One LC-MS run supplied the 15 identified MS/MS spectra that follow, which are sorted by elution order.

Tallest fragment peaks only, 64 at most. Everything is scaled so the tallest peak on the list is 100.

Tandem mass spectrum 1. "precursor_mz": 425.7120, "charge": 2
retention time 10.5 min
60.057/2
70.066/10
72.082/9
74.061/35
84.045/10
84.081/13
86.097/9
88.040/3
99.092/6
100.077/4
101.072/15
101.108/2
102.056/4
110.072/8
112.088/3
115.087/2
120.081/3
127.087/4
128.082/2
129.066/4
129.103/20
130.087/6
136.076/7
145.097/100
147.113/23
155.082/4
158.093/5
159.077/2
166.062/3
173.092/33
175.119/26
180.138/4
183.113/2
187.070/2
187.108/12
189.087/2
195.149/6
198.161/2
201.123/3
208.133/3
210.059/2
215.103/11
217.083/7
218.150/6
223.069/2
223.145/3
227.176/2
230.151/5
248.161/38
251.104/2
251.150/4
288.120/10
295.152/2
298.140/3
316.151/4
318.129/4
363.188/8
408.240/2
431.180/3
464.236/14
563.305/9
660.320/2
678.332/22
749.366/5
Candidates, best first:
#1 TADVTDTK (firm, 99%)
PTMs: none
Protein's organism: Caenorhabditis elegans
Precursor neutral mass: 849.409 Da
Peak identities: 72.082 imm V | 74.061 a1 | 84.081 imm K-17 | 88.040 imm D | 101.108 imm K | 129.103 y1-18 | 130.087 y1-17 | 145.097 a2 | 147.113 y1 | 155.082 b2-18 | 159.077 internal AD-28 | 173.092 b2 | 183.113 internal VT-18 | 187.070 internal AD | 187.108 internal DV-28 | 189.087 internal TD-28 | 201.123 internal VT | 215.103 internal DV | 217.083 internal TD | 230.151 y2-18 | 248.161 y2 | 288.120 b3 | 298.140 internal DVT-18 | 316.151 internal DVT | 318.129 internal TDT | 363.188 y3 | 431.180 internal DVTD | 464.236 y4 | 563.305 y5 | 660.320 y6-18 | 678.332 y6 | 749.366 y7

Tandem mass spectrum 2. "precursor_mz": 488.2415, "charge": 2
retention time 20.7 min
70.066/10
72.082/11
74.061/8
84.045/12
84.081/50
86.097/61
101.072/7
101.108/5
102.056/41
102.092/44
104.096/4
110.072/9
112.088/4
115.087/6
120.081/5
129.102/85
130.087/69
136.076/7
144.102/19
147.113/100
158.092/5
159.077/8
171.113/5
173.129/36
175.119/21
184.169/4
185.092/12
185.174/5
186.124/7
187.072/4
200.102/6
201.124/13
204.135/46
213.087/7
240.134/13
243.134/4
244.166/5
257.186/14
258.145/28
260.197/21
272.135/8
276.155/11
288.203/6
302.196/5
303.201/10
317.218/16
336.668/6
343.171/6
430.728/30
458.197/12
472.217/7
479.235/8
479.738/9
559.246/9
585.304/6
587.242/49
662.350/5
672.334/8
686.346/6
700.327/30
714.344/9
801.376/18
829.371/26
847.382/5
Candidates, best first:
#1 DARDELEK (firm, 99%)
PTMs: none
Protein's organism: Caenorhabditis elegans
Precursor neutral mass: 974.468 Da
Peak identities: 84.045 imm E-18 | 84.081 imm K-17 | 86.097 imm L/I | 101.108 imm K | 102.056 imm E | 112.088 imm R-17 | 129.102 y1-18 | 130.087 y1-17 | 147.113 y1 | 159.077 a2 | 187.072 b2 | 258.145 y2-18 | 276.155 y2 | 343.171 b3 | 430.728 y7(2+) | 458.197 b4 | 472.217 internal ARDE | 479.235 prec-18(2+) | 479.738 prec-18(2+) iso1 | 559.246 a5 | 587.242 b5 | 672.334 a6 | 700.327 b6 | 801.376 a7 | 829.371 b7

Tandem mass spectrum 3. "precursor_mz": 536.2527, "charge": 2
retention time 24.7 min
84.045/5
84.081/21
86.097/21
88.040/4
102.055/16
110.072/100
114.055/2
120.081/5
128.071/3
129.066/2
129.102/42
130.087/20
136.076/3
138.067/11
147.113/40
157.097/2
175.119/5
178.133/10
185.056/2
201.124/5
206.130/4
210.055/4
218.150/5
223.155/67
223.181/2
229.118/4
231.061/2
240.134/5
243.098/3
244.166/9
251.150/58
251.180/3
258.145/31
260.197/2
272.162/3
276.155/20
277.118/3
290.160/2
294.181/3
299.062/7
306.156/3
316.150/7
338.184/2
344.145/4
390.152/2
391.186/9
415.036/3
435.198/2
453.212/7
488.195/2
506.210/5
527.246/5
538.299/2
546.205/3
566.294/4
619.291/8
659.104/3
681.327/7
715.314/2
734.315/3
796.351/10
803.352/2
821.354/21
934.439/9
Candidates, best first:
#1 HLSDLDDEK (firm, 99%)
PTMs: none
Protein's organism: Caenorhabditis elegans
Precursor neutral mass: 1070.491 Da
Peak identities: 84.045 imm E-18 | 84.081 imm K-17 | 86.097 imm L/I | 88.040 imm D | 102.055 imm E | 110.072 imm H | 129.102 y1-18 | 130.087 y1-17 | 147.113 y1 | 201.124 internal LS | 223.155 a2 | 229.118 internal DL | 231.061 internal DD | 251.150 b2 | 258.145 y2-18 | 276.155 y2 | 316.150 internal LSD | 338.184 b3 | 344.145 internal DLD | 391.186 y3 | 435.198 b4-18 | 453.212 b4 | 488.195 y4-18 | 506.210 y4 | 527.246 prec-18(2+) | 538.299 a5 | 566.294 b5 | 619.291 y5 | 681.327 b6 | 734.315 y6 | 796.351 b7 | 803.352 y7-18 | 821.354 y7 | 934.439 y8

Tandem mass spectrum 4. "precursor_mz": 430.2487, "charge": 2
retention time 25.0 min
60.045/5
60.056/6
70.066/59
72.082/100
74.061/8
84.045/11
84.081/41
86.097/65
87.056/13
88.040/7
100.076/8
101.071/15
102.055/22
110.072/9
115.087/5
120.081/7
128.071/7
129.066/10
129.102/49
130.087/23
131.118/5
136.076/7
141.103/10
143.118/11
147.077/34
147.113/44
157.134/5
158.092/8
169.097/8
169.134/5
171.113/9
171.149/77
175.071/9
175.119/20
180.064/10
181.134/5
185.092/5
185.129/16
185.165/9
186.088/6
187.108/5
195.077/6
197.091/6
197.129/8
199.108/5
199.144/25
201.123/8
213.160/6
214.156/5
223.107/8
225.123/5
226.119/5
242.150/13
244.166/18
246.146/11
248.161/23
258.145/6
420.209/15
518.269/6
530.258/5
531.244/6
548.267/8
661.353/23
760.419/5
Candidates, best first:
#1 VVLQGDTK (firm, 99%)
PTMs: none
Protein's organism: Caenorhabditis elegans
Precursor neutral mass: 858.483 Da
Peak identities: 72.082 imm V | 74.061 imm T | 84.045 imm Q-17 | 84.081 imm K-17 | 86.097 imm L/I | 88.040 imm D | 101.071 imm Q | 129.102 y1-18 | 130.087 y1-17 | 147.113 y1 | 158.092 internal QG-28 | 171.149 a2 | 181.134 b2-18 | 185.165 internal VL-28 | 186.088 internal QG | 199.144 b2 | 213.160 internal VL | 214.156 internal LQ-28 | 242.150 internal LQ | 248.161 y2 | 420.209 y4 | 530.258 y5-18 | 531.244 y5-17 | 548.267 y5 | 661.353 y6 | 760.419 y7

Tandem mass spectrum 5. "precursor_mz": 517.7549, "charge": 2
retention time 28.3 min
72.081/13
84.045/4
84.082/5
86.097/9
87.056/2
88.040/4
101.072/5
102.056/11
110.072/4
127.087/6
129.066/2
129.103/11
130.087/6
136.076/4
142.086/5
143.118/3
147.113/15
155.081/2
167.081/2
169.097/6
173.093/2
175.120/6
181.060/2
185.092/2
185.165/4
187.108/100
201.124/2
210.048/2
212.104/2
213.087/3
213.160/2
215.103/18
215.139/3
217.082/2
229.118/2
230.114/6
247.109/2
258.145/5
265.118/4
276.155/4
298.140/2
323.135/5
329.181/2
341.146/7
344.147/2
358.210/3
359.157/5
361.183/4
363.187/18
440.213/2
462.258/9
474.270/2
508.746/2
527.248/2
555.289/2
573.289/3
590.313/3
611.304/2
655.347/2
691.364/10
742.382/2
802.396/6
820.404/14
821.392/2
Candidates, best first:
#1 DVETQVSEK (firm, 99%)
PTMs: none
Protein's organism: Caenorhabditis elegans
Precursor neutral mass: 1033.495 Da
Peak identities: 72.081 imm V | 84.045 imm E-18 | 84.082 imm K-17 | 88.040 a1 | 101.072 imm Q | 102.056 imm E | 129.103 y1-18 | 130.087 y1-17 | 147.113 y1 | 187.108 a2 | 201.124 internal VE-28 | 212.104 internal TQ-18 | 215.103 b2 | 217.082 internal SE | 229.118 internal VE | 230.114 internal TQ | 258.145 y2-18 | 276.155 y2 | 329.181 internal TQV | 341.146 internal ETQ-18 | 344.147 b3 | 359.157 internal ETQ | 363.187 y3 | 462.258 y4 | 508.746 prec-18(2+) | 573.289 y5-17 | 590.313 y5 | 691.364 y6 | 802.396 y7-18 | 820.404 y7

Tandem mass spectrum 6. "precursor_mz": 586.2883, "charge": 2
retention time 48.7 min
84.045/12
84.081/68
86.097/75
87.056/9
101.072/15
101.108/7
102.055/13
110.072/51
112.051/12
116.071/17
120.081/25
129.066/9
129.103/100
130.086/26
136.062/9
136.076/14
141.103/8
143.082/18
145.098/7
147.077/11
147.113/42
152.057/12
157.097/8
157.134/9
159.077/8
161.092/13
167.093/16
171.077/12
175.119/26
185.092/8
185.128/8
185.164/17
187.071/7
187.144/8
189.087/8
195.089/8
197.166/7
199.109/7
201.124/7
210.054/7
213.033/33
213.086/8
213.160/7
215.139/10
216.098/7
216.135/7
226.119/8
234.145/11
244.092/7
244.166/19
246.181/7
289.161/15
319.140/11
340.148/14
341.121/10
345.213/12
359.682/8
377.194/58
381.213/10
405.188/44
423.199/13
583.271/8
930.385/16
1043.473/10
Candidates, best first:
#1 KLTMDSDFSK (firm, 99%)
PTMs: none
Protein's organism: Caenorhabditis elegans
Precursor neutral mass: 1170.562 Da
Peak identities: 84.081 imm K-17 | 86.097 imm L/I | 101.108 a1 | 120.081 imm F | 129.103 y1-18 | 130.086 y1-17 | 147.113 y1 | 216.135 y2-18 | 234.145 y2 | 381.213 y3 | 583.271 y5 | 930.385 y8 | 1043.473 y9

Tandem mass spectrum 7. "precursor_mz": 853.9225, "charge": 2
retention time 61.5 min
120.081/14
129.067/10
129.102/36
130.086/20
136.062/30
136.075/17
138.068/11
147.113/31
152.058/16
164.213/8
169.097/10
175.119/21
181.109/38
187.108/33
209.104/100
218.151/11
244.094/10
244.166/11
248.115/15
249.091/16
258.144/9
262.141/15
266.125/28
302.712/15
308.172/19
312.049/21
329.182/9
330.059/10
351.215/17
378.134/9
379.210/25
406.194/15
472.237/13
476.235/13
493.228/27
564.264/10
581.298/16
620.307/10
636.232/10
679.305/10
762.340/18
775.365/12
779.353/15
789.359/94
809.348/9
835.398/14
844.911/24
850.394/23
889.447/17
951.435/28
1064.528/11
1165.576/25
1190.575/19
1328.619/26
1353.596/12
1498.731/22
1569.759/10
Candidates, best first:
#1 HAGLYTLTATNASGSDK (firm, 99%)
PTMs: none
Protein's organism: Caenorhabditis elegans
Precursor neutral mass: 1705.830 Da
Peak identities: 129.067 internal AG | 129.102 y1-18 | 130.086 y1-17 | 136.075 imm Y | 147.113 y1 | 181.109 a2 | 209.104 b2 | 248.115 b3-18 | 262.141 y2 | 266.125 b3 | 351.215 a4 | 379.210 b4 | 406.194 y4 | 493.228 y5 | 564.264 y6 | 762.340 y8-17 | 779.353 y8 | 844.911 prec-18(2+) | 850.394 y9 | 951.435 y10 | 1064.528 y11 | 1165.576 y12 | 1328.619 y13 | 1498.731 y15 | 1569.759 y16

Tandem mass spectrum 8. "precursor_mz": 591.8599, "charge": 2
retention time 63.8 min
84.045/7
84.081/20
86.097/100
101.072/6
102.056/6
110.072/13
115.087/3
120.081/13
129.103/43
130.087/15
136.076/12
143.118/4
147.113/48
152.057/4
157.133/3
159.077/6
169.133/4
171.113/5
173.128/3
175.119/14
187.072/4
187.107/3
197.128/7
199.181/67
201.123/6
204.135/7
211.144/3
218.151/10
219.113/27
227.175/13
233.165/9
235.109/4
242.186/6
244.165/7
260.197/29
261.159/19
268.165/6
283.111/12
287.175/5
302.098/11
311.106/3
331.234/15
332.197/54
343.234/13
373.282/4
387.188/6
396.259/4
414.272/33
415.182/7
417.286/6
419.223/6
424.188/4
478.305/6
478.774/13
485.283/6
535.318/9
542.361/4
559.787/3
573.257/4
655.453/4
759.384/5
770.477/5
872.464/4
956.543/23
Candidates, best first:
#1 IIGEDLKPVAK (firm, 99%)
PTMs: none
Protein's organism: Caenorhabditis elegans
Precursor neutral mass: 1181.705 Da
Peak identities: 84.045 imm E-18 | 84.081 imm K-17 | 86.097 imm L/I | 102.056 imm E | 129.103 y1-18 | 130.087 y1-17 | 143.118 internal IG-28 | 147.113 y1 | 159.077 internal GE-28 | 169.133 internal PV-28 | 171.113 internal IG | 187.072 internal GE | 197.128 internal PV | 199.181 a2 | 201.123 y2-17 | 218.151 y2 | 227.175 b2 | 242.186 internal LK | 268.165 internal PVA | 302.098 internal GED | 396.259 y4-18 | 414.272 y4 | 415.182 internal IGED | 478.774 y9(2+) | 535.318 y10(2+) | 542.361 y5 | 655.453 y6 | 770.477 y7 | 956.543 y9

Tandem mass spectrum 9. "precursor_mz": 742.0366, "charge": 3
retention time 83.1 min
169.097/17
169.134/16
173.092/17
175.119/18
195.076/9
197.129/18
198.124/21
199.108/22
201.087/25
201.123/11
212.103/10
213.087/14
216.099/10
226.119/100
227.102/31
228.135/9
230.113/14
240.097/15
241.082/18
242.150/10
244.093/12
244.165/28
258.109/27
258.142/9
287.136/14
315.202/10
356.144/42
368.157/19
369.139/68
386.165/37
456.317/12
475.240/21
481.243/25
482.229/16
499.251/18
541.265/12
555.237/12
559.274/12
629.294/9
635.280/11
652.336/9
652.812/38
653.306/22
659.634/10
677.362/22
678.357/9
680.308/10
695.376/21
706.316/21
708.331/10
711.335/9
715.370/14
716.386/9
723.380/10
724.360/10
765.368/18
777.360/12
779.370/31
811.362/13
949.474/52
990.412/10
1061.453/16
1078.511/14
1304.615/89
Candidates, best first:
#1 QEQLPVPQPEEPEAAHEAPK (firm, 99%)
PTMs: none
Protein's organism: Caenorhabditis elegans
Precursor neutral mass: 2223.088 Da
Peak identities: 169.097 internal AP | 169.134 internal PV-28 | 173.092 internal EA-28 | 197.129 internal PV | 198.124 internal PQ-28 | 199.108 internal PE-28 | 201.087 internal EA | 226.119 internal PQ | 227.102 internal PE | 230.113 a2 | 240.097 b2-18 | 241.082 b2-17 | 242.150 internal QL | 244.165 y2 | 258.109 b2 | 315.202 y3 | 356.144 internal PEE | 368.157 b3-18 | 369.139 b3-17 | 386.165 b3 | 475.240 y9(2+) | 481.243 b4-18 | 482.229 b4-17 | 499.251 b4 | 635.280 internal PEAAHE | 652.336 y6 | 652.812 y12(2+) | 677.362 b6-18 | 678.357 b6-17 | 695.376 b6 | 708.331 y13-17(2+) | 723.380 y7 | 765.368 y14(2+) | 949.474 y9 | 1078.511 y10 | 1304.615 y12

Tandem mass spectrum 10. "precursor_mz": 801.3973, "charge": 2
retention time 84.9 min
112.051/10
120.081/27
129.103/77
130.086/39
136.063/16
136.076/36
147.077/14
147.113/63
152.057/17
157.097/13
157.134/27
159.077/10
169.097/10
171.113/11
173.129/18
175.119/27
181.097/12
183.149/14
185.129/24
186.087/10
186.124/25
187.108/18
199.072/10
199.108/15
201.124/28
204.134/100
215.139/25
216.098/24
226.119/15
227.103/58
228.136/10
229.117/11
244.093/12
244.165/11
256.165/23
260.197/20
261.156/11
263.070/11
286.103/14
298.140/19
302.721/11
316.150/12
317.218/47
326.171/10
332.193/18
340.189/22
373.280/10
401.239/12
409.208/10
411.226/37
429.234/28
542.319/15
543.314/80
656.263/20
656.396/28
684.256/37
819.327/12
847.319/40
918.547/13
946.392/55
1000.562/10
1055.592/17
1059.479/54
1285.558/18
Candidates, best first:
#1 SSEDQHYVLPEIGK (firm, 99%)
PTMs: none
Protein's organism: Caenorhabditis elegans
Precursor neutral mass: 1600.780 Da
Peak identities: 129.103 y1-18 | 130.086 y1-17 | 136.076 imm Y | 147.077 a2 | 147.113 y1 | 171.113 internal IG | 186.124 y2-18 | 187.108 y2-17 | 199.108 internal PE-28 | 204.134 y2 | 216.098 internal DQ-28 | 227.103 internal PE | 244.093 internal DQ | 286.103 b3-18 | 317.218 y3 | 340.189 internal LPE | 429.234 y4-17 | 543.314 y5 | 656.263 a6 | 656.396 y6 | 684.256 b6 | 819.327 a7 | 847.319 b7 | 918.547 y8 | 946.392 b8 | 1055.592 y9 | 1059.479 b9 | 1285.558 b11

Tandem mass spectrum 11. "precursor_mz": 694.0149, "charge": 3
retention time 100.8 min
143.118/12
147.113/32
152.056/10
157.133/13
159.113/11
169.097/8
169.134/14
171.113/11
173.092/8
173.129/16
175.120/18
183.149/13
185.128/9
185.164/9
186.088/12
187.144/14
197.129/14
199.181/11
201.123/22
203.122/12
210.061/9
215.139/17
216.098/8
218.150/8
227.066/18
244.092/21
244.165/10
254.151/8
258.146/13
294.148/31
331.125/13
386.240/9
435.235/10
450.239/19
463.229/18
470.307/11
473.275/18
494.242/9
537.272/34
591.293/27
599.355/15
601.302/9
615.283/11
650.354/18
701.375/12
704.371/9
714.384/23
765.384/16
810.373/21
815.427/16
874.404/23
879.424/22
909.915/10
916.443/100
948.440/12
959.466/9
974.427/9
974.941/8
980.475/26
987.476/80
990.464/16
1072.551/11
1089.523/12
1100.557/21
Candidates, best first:
#1 TRVLEDSDALTNDLSGVM[Oxidation]K (firm, 99%)
PTMs: oxidation on M18
Protein's organism: Caenorhabditis elegans
Precursor neutral mass: 2079.023 Da
Peak identities: 147.113 y1 | 157.133 internal AL-28 | 173.129 internal LS-28 | 185.128 internal AL | 187.144 internal LT-28 | 197.129 internal LT-18 | 201.123 internal LS | 215.139 internal LT | 216.098 internal TN | 258.146 internal LSG | 294.148 y2 | 331.125 internal TND | 386.240 y4-64 | 450.239 y4 | 470.307 b4 | 473.275 y5-64 | 494.242 b9(2+) | 537.272 y5 | 599.355 b5 | 601.302 b11(2+) | 650.354 y6 | 714.384 b6 | 765.384 y7 | 815.427 y8-64 | 879.424 y8 | 916.443 b8 | 980.475 y9 | 987.476 b9 | 1100.557 b10

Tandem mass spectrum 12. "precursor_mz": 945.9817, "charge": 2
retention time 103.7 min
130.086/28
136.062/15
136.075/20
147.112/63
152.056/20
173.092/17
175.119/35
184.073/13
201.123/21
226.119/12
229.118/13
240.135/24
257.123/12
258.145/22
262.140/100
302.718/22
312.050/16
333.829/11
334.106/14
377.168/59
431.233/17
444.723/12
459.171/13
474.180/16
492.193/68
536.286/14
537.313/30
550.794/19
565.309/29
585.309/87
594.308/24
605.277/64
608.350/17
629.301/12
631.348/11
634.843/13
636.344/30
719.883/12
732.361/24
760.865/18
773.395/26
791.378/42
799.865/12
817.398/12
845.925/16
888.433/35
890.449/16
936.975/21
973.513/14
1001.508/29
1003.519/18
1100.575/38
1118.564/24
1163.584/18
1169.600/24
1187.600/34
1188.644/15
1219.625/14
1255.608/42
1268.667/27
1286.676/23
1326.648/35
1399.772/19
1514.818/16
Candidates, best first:
#1 LSGLGHAHDLVSVIDDDK (firm, 99%)
PTMs: none
Protein's organism: Caenorhabditis elegans
Precursor neutral mass: 1889.949 Da
Peak identities: 130.086 y1-17 | 147.112 y1 | 201.123 b2 | 229.118 internal DL | 240.135 b3-18 | 258.145 b3 | 262.140 y2 | 377.168 y3 | 444.723 b9(2+) | 459.171 internal IDDD | 474.180 y4-18 | 492.193 y4 | 537.313 a6 | 550.794 b11(2+) | 565.309 b6 | 585.309 b12-18(2+) | 594.308 b12(2+) | 605.277 y5 | 608.350 a7 | 634.843 b13-18(2+) | 636.344 b7 | 732.361 y13(2+) | 760.865 y14(2+) | 773.395 b8 | 791.378 y7 | 817.398 y15(2+) | 845.925 y16(2+) | 888.433 b9 | 890.449 y8 | 936.975 prec-18(2+) | 973.513 a10 | 1001.508 b10 | 1003.519 y9 | 1100.575 b11 | 1118.564 y10 | 1169.600 b12-18 | 1187.600 b12 | 1255.608 y11 | 1268.667 b13-18 | 1286.676 b13 | 1326.648 y12 | 1399.772 b14 | 1514.818 b15

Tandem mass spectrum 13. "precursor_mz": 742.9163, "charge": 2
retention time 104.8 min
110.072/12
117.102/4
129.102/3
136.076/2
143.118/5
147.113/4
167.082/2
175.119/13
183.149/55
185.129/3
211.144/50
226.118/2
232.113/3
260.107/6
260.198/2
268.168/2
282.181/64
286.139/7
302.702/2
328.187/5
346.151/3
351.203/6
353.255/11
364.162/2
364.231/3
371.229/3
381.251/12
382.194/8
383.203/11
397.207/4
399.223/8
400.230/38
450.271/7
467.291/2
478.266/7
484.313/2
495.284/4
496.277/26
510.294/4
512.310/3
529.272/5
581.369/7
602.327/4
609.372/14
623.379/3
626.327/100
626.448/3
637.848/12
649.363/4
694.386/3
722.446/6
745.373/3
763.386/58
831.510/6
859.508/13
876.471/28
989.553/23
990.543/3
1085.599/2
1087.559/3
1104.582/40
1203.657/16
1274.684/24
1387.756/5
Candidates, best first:
#1 PLAVDLLHPEPQR (firm, 99%)
PTMs: none
Protein's organism: Caenorhabditis elegans
Precursor neutral mass: 1483.818 Da
Peak identities: 110.072 imm H | 175.119 y1 | 183.149 a2 | 185.129 internal LA | 211.144 b2 | 226.118 internal PQ | 282.181 b3 | 286.139 internal AVD | 328.187 internal VDL | 346.151 internal HPE-18 | 353.255 a4 | 364.162 internal HPE | 381.251 b4 | 382.194 y6(2+) | 383.203 y3-17 | 399.223 internal LAVD | 400.230 y3 | 478.266 b5-18 | 495.284 y8(2+) | 496.277 b5 | 529.272 y4 | 602.327 y10(2+) | 626.327 y5 | 637.848 y11(2+) | 694.386 y12(2+) | 722.446 b7 | 745.373 y6-18 | 763.386 y6 | 831.510 a8 | 859.508 b8 | 876.471 y7 | 989.553 y8 | 1085.599 b10 | 1087.559 y9-17 | 1104.582 y9 | 1203.657 y10 | 1274.684 y11 | 1387.756 y12

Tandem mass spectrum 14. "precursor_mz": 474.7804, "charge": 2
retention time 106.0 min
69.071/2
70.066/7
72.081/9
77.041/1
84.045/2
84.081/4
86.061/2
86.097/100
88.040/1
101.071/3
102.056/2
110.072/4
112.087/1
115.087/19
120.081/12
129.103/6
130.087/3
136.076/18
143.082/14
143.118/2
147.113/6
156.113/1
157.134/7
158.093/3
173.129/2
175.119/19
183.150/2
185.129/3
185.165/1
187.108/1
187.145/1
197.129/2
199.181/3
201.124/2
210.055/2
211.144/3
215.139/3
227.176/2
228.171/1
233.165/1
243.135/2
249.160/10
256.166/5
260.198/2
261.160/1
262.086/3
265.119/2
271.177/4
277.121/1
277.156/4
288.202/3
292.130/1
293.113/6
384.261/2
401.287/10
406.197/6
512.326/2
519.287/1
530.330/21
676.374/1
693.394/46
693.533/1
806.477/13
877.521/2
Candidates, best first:
#1 AAIYELIR (firm, 99%)
PTMs: none
Protein's organism: Caenorhabditis elegans
Precursor neutral mass: 947.546 Da
Peak identities: 84.045 imm E-18 | 86.097 imm L/I | 102.056 imm E | 112.087 imm R-17 | 115.087 a2 | 136.076 imm Y | 143.082 b2 | 157.134 internal AI-28 | 158.093 y1-17 | 175.119 y1 | 185.129 internal AI | 199.181 internal LI-28 | 215.139 internal EL-28 | 227.176 internal LI | 228.171 a3 | 243.135 internal EL | 249.160 internal IY-28 | 256.166 b3 | 265.119 internal YE-28 | 271.177 y2-17 | 277.156 internal IY | 288.202 y2 | 293.113 internal YE | 384.261 y3-17 | 401.287 y3 | 406.197 internal IYE | 530.330 y4 | 693.394 y5 | 806.477 y6 | 877.521 y7

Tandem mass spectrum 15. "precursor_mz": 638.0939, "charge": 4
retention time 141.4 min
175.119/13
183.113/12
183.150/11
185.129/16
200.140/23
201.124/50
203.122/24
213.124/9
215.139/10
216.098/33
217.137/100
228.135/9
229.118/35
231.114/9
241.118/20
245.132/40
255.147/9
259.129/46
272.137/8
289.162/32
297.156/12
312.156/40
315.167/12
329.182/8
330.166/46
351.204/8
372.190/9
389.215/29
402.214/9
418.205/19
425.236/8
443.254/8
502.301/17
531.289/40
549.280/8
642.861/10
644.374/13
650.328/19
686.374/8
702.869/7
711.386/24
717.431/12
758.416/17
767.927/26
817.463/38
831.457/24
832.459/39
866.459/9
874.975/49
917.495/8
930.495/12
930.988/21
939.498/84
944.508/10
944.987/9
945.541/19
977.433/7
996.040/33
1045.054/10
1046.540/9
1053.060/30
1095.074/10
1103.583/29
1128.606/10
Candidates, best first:
#1 IMVTNIEDVIHRGEALNILENR (firm, 99%)
PTMs: none
Protein's organism: Caenorhabditis elegans
Precursor neutral mass: 2548.346 Da
Peak identities: 175.119 y1 | 183.113 internal VT-18 | 185.129 internal AL | 200.140 internal NI-28 | 201.124 internal VT | 216.098 internal TN | 217.137 a2 | 228.135 internal NI | 245.132 b2 | 272.137 y2-17 | 289.162 y2 | 297.156 internal VTN-18 | 315.167 internal VTN | 329.182 internal TNI | 418.205 y3 | 531.289 y4 | 642.861 y11(2+) | 644.374 y5 | 702.869 b12-17(2+) | 711.386 b12(2+) | 758.416 y6 | 767.927 y13(2+) | 817.463 y14(2+) | 866.459 y15-17(2+) | 874.975 y15(2+) | 930.495 y16-18(2+) | 930.988 y16-17(2+) | 939.498 y16(2+) | 944.987 b17-17(2+) | 996.040 y17(2+) | 1053.060 y18(2+) | 1095.074 y19-17(2+) | 1103.583 y19(2+) | 1128.606 b10

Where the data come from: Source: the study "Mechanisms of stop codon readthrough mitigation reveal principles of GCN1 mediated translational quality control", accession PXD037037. Species in the dataset: Caenorhabditis elegans and Homo sapiens. Cleavage enzyme: trypsin. Precursors were fragmented using HCD; instrument: Q Exactive HF.